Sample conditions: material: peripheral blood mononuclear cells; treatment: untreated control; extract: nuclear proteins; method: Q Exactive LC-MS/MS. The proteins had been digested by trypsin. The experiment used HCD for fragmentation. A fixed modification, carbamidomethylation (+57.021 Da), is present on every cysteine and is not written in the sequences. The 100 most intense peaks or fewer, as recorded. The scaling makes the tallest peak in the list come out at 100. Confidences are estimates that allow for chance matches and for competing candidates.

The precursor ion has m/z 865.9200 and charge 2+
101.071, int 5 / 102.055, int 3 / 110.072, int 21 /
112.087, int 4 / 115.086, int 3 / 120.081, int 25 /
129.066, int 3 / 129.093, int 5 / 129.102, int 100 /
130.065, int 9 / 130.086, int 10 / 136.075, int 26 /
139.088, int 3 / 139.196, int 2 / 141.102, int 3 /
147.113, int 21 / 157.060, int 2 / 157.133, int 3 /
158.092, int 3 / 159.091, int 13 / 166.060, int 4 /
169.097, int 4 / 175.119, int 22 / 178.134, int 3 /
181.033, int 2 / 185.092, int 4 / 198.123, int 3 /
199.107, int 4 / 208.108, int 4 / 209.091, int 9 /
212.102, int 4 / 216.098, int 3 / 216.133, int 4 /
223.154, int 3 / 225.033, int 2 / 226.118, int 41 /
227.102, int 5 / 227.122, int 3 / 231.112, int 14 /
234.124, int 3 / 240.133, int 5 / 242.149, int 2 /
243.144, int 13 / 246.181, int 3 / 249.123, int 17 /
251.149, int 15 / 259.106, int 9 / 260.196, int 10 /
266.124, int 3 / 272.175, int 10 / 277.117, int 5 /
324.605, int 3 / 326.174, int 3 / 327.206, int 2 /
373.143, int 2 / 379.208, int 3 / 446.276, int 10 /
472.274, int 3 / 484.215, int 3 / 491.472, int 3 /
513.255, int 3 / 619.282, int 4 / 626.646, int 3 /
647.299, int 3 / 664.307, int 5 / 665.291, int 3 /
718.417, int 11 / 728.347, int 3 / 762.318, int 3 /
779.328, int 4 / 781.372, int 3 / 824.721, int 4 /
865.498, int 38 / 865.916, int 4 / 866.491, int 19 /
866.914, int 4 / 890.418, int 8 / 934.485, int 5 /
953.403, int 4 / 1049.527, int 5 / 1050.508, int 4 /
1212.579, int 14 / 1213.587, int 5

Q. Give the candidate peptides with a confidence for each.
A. {"EFNKYDTDGSKWIK": "99%"}

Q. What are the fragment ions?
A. 102.055 a1, 120.081 immonium F, 129.102 y1-H2O, 130.086 y1-NH3, 136.075 immonium Y, 147.113 y1, 159.091 immonium W, 249.123 a2, 259.106 b2-H2O, 260.196 y2, 277.117 b2, 373.143 b3-H2O, 446.276 y3, 664.307 b5-H2O, 665.291 b5-NH3, 718.417 y6, 779.328 b6-H2O, 865.916 prec^2+, 934.485 y8, 1049.527 y9, 1212.579 y10, 1213.587 y10 isotope

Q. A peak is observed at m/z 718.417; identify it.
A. The m/z 718.417 peak is y6, meaning the last 6 residues (GSKWIK), charge 1+.

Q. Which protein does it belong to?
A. Actin-related protein 3 (ACTR3, P61158), residues 241 to 254.

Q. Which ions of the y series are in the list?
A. y1, y2, y3, y6, y8, y9 and y10.

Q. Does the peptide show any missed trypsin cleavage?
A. No cut occurred after K4 and K11, so the count is 2.